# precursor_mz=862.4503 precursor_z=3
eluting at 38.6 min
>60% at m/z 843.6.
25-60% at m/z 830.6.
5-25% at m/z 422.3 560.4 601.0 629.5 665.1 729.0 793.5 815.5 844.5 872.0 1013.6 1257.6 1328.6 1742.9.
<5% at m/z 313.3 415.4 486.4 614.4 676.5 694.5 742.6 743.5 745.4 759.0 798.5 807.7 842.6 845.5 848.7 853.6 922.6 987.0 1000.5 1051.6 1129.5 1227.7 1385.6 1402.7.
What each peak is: 560.4 (y3 +PSK[TMT6plex]), 843.6 (y6 +PGE), 422.3 (y6++), 601.0 (y7++ +K[TMT6plex]), 729.0 (y10++ +QAG), 486.4 (y10+++), 793.5 (y11++ +E), 922.6 (y13++ +EE), 987.0 (y14++ +E), 1051.6 (y15++ +E), 742.6 (b6), 1000.5 (b8 +EE), 1129.5 (b9 +E), 1257.6 (b10 +Q), 1328.6 (b11 +A), 1385.6 (b12 +G), 1742.9 (b13 +K[TMT6plex]), 872.0 (b13++), 1013.6 (b16++ +PGE), 1227.7 (y18-H2O++), 853.6 (b7-H2O), 629.5 (b10++ or y8++), 665.1 (y9++ or b11++), 844.5 (y6 M+1)
Putative peptide: ILEQEEEEEQAGK[TMT6plex]PGEPSK[TMT6plex]
Confidence: 0.99
Modified residues: a TMT 6/10/11-plex tag on K13 and a TMT 6/10/11-plex tag on K19 | Chemical formula: C105[13C]8H183N25[15N]2O41 | Calculated monoisotopic mass: 2584.3274 Da | Explained intensity: 74% | Backbone bonds with an ion: 10 of 18 | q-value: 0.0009 | Protein's organism: Homo sapiens

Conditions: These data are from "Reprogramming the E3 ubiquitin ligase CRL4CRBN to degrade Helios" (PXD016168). The sample analysed here came from Homo sapiens. Sample details: run type: fraction series; strain: Jurkat; material: cells; health: T-cell acute lymphoblastic leukemia cell line; time: 4 hours; tmt channels: vehicle (DMSO) x3, ALV1 1 µM, ALV2 1 µM; fraction: 23. enzyme=trypsin. Spectra from Orbitrap Fusion Lumos, fragmentation method CID. Fragment tolerance: 0.5 m/z.